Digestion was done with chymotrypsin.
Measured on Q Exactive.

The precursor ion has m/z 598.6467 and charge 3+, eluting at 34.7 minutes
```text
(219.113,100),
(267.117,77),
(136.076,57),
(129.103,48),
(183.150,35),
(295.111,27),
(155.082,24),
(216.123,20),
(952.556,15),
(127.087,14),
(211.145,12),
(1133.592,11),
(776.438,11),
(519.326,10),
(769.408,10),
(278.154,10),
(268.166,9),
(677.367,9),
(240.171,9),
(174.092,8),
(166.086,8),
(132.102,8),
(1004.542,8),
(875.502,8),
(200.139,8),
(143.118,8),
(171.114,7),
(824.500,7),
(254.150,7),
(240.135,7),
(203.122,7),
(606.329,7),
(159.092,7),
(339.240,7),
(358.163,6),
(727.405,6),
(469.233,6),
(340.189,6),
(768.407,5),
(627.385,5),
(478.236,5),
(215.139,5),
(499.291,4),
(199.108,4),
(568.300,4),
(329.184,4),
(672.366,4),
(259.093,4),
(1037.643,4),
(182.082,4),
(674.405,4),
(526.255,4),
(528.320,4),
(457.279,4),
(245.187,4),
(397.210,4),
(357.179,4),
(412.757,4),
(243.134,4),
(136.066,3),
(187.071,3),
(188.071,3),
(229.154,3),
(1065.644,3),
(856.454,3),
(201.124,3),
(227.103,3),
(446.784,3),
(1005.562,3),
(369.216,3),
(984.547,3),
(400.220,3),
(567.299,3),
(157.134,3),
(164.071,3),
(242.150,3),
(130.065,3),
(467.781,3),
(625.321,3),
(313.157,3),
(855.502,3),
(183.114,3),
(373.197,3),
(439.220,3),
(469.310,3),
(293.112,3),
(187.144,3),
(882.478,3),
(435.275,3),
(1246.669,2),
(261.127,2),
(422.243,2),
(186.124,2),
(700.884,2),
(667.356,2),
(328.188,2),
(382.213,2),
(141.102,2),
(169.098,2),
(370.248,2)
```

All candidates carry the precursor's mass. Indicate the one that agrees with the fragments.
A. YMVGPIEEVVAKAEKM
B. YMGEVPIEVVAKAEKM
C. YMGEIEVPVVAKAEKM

Option: A; peptide: YMVGPIEEVVAKAEKM. Compare the matched b and y ions: 13 for A, 8 for B and 7 for C.

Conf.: near certain, 99%
Annotated peaks: 267.117 is a2, 136.076 is immonium Y, 295.111 is b2, 1133.592 is y10, 776.438 is y7, 278.154 is y2, 268.166 is int. GPI, 677.367 is y6, 1004.542 is y9, 875.502 is y8, 254.150 is int. VGP, 606.329 is y5, 358.163 is int. EEV, 469.233 is int. PIEE, 340.189 is int. PIE, 478.236 is y4, 568.300 is int. PIEEV, 329.184 is int. KAE, 672.366 is y12(2+), 457.279 is int. KAEK, 397.210 is int. GPIE, 400.220 is int. AKAE, 567.299 is y10(2+), 1246.669 is y11, 261.127 is y2-NH3, 700.884 is y13(2+), 328.188 is int. EVV, 370.248 is int. VAKA